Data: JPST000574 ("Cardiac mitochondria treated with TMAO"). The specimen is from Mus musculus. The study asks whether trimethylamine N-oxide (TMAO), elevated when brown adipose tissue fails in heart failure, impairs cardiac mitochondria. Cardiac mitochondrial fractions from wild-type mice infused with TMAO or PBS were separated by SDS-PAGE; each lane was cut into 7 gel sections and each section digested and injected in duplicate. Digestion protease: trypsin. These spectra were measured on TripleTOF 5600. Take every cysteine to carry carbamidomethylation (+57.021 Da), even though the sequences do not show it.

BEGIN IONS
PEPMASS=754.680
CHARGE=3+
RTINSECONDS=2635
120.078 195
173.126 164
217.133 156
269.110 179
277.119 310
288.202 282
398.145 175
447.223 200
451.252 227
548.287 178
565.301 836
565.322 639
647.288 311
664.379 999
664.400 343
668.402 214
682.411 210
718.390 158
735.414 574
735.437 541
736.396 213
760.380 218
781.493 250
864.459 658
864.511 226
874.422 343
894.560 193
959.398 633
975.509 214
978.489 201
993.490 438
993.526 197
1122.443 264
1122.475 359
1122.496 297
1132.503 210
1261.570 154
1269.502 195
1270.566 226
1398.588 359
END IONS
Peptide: SIETMHMEYFEEAVNYLR
Posterior probability: 0.90
PTMs: none; Elemental formula: C100H148N24O32S2; Matched intensity: 51%; Backbone bonds with an ion: 8 of 17; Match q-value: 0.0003; Protein match: Acyl-coenzyme A thioesterase 2, mitochondrial (Acot2, Q9QYR9); Organism: Mus musculus; Residues whose order the peaks leave open: S1-E8, N15-Y16, L17-R18
Fragment annotation: 120.078 [Imm-F] | 173.126 [a2] | 269.110 [MH internal] | 277.119 [FE internal] | 288.202 [y2] | 548.287 [y4-NH3] | 565.301 [y4] | 664.379 [y5] | 718.390 [y6-NH3] | 735.414 [y6] | 864.459 [y7] | 959.398 [b8] | 975.509 [y8-H2O] | 993.490 [y8] | 1122.475 [b9] | 1398.588 [b11]